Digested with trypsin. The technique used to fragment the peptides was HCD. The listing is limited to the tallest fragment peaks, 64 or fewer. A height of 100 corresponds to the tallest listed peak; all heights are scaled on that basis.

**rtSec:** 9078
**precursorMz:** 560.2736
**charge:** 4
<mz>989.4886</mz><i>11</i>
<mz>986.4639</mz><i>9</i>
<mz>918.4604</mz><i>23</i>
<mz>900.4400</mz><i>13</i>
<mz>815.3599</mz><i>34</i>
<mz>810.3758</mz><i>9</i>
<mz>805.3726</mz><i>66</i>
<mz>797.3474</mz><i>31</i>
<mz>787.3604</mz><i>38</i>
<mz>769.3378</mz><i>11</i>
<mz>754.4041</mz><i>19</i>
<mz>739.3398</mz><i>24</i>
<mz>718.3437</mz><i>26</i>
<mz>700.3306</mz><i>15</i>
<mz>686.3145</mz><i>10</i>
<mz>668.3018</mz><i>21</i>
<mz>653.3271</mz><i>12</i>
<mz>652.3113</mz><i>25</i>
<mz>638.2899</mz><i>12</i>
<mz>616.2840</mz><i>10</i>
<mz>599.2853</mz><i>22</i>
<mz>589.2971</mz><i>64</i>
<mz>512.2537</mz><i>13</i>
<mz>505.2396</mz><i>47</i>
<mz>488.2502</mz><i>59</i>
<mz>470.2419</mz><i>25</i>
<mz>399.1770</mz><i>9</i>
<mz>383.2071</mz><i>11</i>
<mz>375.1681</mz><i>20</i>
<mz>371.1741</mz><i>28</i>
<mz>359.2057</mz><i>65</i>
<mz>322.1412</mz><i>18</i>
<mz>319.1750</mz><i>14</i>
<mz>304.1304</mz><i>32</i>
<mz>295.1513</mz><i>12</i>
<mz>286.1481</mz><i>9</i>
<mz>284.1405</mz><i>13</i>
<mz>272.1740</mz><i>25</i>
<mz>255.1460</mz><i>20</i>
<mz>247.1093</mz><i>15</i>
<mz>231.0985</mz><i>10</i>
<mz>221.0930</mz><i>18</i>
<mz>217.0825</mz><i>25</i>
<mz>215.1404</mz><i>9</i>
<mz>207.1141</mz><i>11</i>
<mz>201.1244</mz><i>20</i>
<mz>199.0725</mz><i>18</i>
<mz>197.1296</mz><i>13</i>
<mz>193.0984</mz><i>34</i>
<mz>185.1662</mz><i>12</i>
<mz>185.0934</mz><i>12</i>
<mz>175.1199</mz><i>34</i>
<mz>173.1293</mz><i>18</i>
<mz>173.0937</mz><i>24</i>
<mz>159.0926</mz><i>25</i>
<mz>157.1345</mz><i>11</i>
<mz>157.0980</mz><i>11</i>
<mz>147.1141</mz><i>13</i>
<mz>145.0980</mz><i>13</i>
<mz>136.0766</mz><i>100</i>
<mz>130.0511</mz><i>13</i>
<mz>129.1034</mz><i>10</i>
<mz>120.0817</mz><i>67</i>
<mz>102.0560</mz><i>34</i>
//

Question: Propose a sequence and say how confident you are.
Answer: SPWVESEIGYTALSETESPR [very strong, 99%]

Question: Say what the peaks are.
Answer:
  175.12 y_1
  272.17 y_2
  359.21 y_3
  488.25 y_4
  589.30 y_5
  295.15 y_5²⁺
  718.34 y_6
  805.37 y_7
  918.46 y_8
  989.49 y_9
  185.09 b_2
  371.17 b_3
  470.24 b_4
  599.29 b_5
  686.31 b_6
  815.36 b_7
  255.15 y_2-NH3
  286.15 y_5-H2O²⁺
  700.33 y_6-H2O
  787.36 y_7-H2O
  900.44 y_8-H2O
  668.30 b_6-H2O
  797.35 b_7-H2O
  157.10 a_2
  145.10 internal TA-CO
  173.09 internal TA
  173.13 internal LS-CO
  193.10 internal GY-CO
  199.07 internal ES-H2O
  201.12 internal LS
  217.08 internal ES
  221.09 internal GY
  231.10 internal ET
  284.14 internal PW
  304.13 internal GYT-H2O
  322.14 internal GYT
  383.21 internal PWV
  512.25 internal PWVE
  102.06 E immonium
  136.08 Y immonium
  159.09 W immonium

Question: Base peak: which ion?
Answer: At m/z 136.0766 the ion is Y immonium, which denotes the immonium ion of tyrosine.

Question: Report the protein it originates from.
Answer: Sulfotransferase 2A1 (SULT2A1, Q06520), residues 75 to 94.

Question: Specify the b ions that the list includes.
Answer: b2, b3, b4, b5, b6 and b7.

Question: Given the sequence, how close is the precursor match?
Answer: The m/z calculates to 560.2695, so the error is +7.4 ppm.